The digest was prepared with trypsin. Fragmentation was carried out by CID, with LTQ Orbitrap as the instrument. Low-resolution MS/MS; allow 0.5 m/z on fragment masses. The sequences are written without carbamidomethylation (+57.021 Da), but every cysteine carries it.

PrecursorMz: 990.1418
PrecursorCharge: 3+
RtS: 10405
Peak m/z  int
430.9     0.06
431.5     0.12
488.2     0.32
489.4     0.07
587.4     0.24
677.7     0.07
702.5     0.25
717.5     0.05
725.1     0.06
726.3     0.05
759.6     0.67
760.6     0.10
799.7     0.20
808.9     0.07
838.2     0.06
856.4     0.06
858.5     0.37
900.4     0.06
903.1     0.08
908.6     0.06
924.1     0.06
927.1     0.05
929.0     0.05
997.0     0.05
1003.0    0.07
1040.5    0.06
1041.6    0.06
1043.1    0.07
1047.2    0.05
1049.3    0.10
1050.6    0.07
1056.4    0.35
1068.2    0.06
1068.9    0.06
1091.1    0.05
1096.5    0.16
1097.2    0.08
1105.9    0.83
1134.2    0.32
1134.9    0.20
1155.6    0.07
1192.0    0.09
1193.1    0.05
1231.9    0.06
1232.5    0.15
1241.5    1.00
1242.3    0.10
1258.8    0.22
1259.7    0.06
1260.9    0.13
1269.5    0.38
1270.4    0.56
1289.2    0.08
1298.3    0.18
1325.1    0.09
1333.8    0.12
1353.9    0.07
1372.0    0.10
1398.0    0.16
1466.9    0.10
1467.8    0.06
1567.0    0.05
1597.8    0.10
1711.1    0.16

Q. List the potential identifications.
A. {"SALQEMGVEAHEAIMIGDDIVGDVGGAQR": "99%"}

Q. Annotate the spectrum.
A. 431.5: y4, 488.2: y5, 587.4: y6, 702.5: y7, 759.6: y8, 858.5: y9, 1258.8: y13, 1372.0: y14, 908.6: y18^2, 717.5: b7, 1466.9: b14, 1597.8: b15, 1711.1: b16, 856.4: b16^2, 1056.4: b20^2, 1105.9: b21^2, 1134.2: b22^2, 1192.0: b23^2, 1241.5: b24^2, 1269.5: b25^2, 1298.3: b26^2, 1333.8: b27^2, 1398.0: b28^2, 1068.2: y21-H2O^2, 725.1: b14-H2O^2, 1047.2: b20-H2O^2, 1232.5: b24-H2O^2, 1260.9: b25-H2O^2, 1289.2: b26-H2O^2, 799.7: b15^2 or y16-H2O^2, 489.4: y5 iso1, 760.6: y8 iso1, 1259.7: y13 iso1, 1467.8: b14 iso1